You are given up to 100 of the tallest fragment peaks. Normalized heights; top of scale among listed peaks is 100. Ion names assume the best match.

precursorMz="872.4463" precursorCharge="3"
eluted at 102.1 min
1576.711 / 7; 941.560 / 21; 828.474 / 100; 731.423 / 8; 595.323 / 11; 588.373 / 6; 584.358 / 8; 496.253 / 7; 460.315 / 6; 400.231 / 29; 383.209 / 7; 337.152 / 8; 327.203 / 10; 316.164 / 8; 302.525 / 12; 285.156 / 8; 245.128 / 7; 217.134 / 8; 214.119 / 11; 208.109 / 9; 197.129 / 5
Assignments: 400.231 y3, 584.358 y5, 731.423 y6, 828.474 y7, 941.560 y8, 214.119 b2, 327.203 b3, 383.209 y3-NH3, 217.134 PF-CO internal, 245.128 PF internal, 316.164 PFA internal
Suggested sequence: VNLIGEHTDYNDGFVLPFAIPQR (90%)
Elemental formula: C120H179N31O35
Mass error: -0.3 ppm
Share of listed intensity explained: 73%
Backbone bonds with an ion: 7 of 22
Precursor neutral mass: 2614.317 Da
Order not fixed by the main ion series: V1-N2, I4-V15, A19-I20, P21-R23

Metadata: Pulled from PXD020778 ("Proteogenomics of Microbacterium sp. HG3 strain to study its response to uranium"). organism=Microbacterium sp. Recorded for this sample: strain: HG3. Protease used: trypsin. The instrument used was Q Exactive HF.